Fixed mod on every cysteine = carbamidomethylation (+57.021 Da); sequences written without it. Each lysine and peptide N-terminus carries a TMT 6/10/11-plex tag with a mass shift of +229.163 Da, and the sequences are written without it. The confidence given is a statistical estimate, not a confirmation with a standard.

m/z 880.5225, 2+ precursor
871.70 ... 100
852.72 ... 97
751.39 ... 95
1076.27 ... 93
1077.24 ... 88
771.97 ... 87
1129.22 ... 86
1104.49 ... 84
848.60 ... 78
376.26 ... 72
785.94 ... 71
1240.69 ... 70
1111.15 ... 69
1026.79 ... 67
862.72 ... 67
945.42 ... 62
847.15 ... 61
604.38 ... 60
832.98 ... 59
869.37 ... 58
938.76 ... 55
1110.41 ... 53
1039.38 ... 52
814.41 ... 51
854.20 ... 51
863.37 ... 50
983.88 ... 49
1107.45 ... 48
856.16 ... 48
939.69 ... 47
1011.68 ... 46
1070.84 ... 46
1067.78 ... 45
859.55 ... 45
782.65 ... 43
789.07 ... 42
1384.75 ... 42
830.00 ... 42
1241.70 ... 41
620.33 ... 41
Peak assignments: 376.26: y1; 620.33: y3; 848.60: y5; 871.70: parent-H2O++; 1011.68: b7; 1384.75: b10
Best hit: DIVNLQVEMIK (very likely, 90%)
Mods: only the fixed ones
Molecular formula: C73[13C]8H140N16[15N]2O22S
Monoisotopic mass: 1759.0319 Da
Precursor error: -0.8 ppm
Explained intensity: 15%
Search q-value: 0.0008
Protein: Protein NEDD1 (NEDD1, Q8NHV4)
Location: 610-620
Organism: Homo sapiens
Neutral mass: 1759.030 Da
Residues whose order the peaks leave open: D1-Q6, M9-I10

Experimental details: The sample analysed here came from Homo sapiens. Experimental condition: strain: SH-SY5Y; material: cell lysate; extract: streptavidin enrichment of probe-labelled proteins. Digested with trypsin. Spectra were recorded on Orbitrap Fusion Lumos using CID fragmentation. Low-resolution MS/MS; allow 0.5 m/z on fragment masses.